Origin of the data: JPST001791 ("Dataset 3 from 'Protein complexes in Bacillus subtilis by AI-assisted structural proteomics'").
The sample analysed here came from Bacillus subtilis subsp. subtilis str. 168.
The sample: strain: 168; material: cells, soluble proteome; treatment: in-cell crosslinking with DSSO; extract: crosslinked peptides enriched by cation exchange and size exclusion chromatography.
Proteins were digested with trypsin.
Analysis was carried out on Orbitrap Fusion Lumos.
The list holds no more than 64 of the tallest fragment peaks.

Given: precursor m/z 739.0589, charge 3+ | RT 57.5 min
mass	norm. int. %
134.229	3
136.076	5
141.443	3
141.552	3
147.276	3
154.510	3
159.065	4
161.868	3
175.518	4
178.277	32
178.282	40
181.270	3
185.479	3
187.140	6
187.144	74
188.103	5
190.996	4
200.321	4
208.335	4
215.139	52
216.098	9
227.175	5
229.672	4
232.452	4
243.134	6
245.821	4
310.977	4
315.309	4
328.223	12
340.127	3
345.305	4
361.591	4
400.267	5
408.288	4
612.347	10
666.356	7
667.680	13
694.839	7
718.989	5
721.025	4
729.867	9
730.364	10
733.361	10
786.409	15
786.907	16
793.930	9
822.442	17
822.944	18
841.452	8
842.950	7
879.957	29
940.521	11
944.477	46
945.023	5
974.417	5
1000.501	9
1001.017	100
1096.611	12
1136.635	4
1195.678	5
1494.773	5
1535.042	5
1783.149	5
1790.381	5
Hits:
- TLIEDGYEVVGVVTQPDRPK - very strong, 99%
Modifications: none
Monoisotopic mass: 2214.1532 Da
Explained intensity: 59%
Stretches of unproven order: T1-L2, Y7-V9, G11-V12, T14-Q15, P16-D17, R18-K20
Explained peaks:
136.076: Imm-Y
187.144: a(2)
215.139: b(2)
227.175: int LI
243.134: int IE
328.223: b(3)
400.267: y(3)
612.347: y(5)
667.680: y(18)^3
793.930: y(14)^2
822.442: y(15)^2
822.944: y(15)^2 isotope
841.452: y(7)
879.957: y(16)^2
940.521: y(8)
944.477: y(17)^2
1001.017: y(18)^2
1096.611: y(10)
1195.678: y(11)